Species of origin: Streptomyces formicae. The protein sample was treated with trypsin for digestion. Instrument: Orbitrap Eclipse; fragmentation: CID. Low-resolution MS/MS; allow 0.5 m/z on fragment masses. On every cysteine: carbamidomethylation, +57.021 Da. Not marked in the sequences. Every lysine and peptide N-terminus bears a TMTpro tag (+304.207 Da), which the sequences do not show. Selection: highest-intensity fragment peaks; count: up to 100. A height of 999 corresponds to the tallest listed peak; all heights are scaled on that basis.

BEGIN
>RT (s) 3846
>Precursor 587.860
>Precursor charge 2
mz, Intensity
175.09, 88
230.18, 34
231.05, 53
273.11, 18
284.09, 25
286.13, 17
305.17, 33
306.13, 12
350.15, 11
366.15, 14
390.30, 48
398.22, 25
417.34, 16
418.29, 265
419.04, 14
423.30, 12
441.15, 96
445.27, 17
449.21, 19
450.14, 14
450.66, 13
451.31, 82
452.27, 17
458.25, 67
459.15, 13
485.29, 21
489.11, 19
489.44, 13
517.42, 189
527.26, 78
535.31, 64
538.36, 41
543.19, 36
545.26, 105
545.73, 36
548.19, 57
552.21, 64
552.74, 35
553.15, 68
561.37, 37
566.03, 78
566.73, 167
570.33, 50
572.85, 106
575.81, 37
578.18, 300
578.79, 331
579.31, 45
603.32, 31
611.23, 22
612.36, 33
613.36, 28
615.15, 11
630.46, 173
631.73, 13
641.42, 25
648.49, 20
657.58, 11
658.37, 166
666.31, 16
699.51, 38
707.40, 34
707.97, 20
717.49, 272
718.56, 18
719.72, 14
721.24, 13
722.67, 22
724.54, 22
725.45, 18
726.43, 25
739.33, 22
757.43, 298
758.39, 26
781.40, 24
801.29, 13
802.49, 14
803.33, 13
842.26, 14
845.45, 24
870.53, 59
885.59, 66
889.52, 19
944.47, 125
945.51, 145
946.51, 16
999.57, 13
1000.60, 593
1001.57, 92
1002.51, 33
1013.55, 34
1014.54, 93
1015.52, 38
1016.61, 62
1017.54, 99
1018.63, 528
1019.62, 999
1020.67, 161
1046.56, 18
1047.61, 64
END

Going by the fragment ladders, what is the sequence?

A neutral mass of 1173.705 Da follows from the precursor at m/z 587.860 with charge 2+.

The y ions, taken from the C-terminus, build up from water plus a proton (19.018):
y1 175.09: +156.07 = R
y? 458.25: +283.16 = a gap consistent with P + W
y? 545.26: +87.01 = S
y? 658.37: +113.11 = L/I
y? 757.43: +99.06 = V
From the last y ion to the intact peptide (MH+): 417.28 = L/I with the terminal +304.21

With a proton (1.007) as the starting point, the b ladder from the N-terminus reads:
b1 418.29: +417.28 = L/I with the terminal +304.21
b2 517.42: +99.13 = V
b3 630.46: +113.04 = L/I
b4 717.49: +87.03 = S
b6 885.59: +168.10 = a gap consistent with A + P
b7 1000.60: +115.01 = D
Remaining mass between the last b ion and MH+ - H2O: 156.10 = R

Reading, N- to C-terminus: LVLS<gap 168.10>DR (unresolved stretches are given as masses). I and L are not distinguished.

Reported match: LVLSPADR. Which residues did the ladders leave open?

PA weighs 168.090, for the gap of 168.10.
The whole peptide comes to 1173.704 Da, against 1173.705 measured.

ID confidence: 0.99
Explained peaks:
m/z 175.09: y1
m/z 458.25: y4
m/z 545.26: y5
m/z 658.37: y6
m/z 757.43: y7
m/z 418.29: b1
m/z 517.42: b2
m/z 630.46: b3
m/z 717.49: b4
m/z 885.59: b6
m/z 1000.60: b7
m/z 441.15: y4-NH3
m/z 527.26: y5-H2O
m/z 641.42: y6-NH3
m/z 739.33: y7-H2O
m/z 612.36: b3-H2O
m/z 699.51: b4-H2O
m/z 390.30: a1
m/z 578.79: precursor-H2O++
m/z 459.15: y4 13C
m/z 718.56: b4 13C
m/z 758.39: y7 13C
m/z 1001.57: b7 13C